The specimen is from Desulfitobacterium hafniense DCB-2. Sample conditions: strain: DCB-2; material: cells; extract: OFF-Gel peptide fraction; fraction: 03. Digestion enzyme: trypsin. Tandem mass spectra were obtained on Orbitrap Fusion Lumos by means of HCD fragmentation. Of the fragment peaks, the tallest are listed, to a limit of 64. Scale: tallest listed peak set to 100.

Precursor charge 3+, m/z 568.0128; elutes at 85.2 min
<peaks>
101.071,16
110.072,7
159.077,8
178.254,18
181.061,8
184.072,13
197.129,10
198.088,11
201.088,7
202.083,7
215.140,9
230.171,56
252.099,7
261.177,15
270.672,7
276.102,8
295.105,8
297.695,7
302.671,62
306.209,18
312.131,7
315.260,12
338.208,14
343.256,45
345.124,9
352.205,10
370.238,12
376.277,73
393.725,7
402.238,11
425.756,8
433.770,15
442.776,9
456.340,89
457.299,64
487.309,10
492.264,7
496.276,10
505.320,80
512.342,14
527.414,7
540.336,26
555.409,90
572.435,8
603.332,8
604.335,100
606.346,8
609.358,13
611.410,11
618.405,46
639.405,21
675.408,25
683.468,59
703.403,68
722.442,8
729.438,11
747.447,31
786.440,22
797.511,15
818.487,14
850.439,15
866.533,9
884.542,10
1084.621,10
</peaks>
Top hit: (tmt)-IIVQNSAELEK(tmt) [secure, 99%]
Monoisotopic mass: 1701.0078 Da | Error: +5.1 ppm | Cleavages seen: 10 of 10 | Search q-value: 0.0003 | Organism: Desulfitobacterium hafniense | Neutral mass: 1701.017 Da | Stretches of unproven order: none
Peak identities: 101.071 imm Q; 159.077 SA internal; 184.072 NS-18 internal; 201.088 AE internal; 202.083 NS internal; 230.171 tag ion; 315.260 a1; 343.256 b1; 376.277 y1; 456.340 b2; 487.309 y2-18; 505.320 y2; 527.414 a3; 555.409 b3; 618.405 y3; 683.468 b4; 729.438 y4-18; 747.447 y4; 797.511 b5; 818.487 y5; 866.533 b6-18; 884.542 b6; 1084.621 b8